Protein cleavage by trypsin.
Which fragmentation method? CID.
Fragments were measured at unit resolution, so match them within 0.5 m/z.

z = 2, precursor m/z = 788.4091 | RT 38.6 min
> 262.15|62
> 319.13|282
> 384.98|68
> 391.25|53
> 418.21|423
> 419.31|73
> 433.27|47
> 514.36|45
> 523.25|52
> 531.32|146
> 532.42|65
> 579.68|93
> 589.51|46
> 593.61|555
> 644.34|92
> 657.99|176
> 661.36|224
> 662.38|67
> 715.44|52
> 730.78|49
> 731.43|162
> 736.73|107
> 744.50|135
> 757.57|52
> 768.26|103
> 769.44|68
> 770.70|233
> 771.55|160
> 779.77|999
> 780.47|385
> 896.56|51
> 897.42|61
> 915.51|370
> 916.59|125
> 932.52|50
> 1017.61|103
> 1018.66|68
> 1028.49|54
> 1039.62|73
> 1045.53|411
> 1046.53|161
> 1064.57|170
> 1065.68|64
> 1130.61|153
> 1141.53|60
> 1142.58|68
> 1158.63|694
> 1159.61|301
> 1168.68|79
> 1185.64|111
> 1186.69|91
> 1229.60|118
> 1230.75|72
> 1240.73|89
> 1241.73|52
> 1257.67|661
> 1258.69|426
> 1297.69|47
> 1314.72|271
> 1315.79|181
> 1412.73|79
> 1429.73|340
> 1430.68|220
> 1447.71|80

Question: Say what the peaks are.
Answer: 319.13 y3+ +GDK | 418.21 y4+ +V | 531.32 y5+ +I | 731.43 y7+ +SI | 915.51 y9+ +PS | 1185.64 y12+ +GGR | 593.61 y12++ | 391.25 b3+ +NFE | 661.36 b6+ +GGR | 932.52 b9+ +PSS | 1045.53 b10+ +I | 523.25 b10++ | 1158.63 b11+ +I | 1257.67 b12+ +V | 1429.73 b14+ +GD | 715.44 b14++ | 897.42 y9-H2O+ | 1168.68 y12-NH3+ | 1028.49 b10-NH3+ | 1141.53 b11-NH3+ | 1240.73 b12-NH3+ | 1412.73 b14-NH3+ | 1130.61 a11+ | 644.34 b6-NH3+ or y6+ | 657.99 y13++ or b13++ | 1314.72 y13+ or b13+ | 779.77 precursor-H2O++ | 419.31 y4+ iso1 | 532.42 y5+ iso1 | 662.38 b6+ iso1 | 916.59 y9+ iso1 | 1046.53 b10+ iso1 | 1159.61 b11+ iso1 | 1186.69 y12+ iso1 | 1241.73 b12-NH3+ iso1 | 1258.69 b12+ iso1 | 1430.68 b14+ iso1

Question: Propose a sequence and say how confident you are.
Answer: NFEGGRPSSIIVGDK - confident, 99%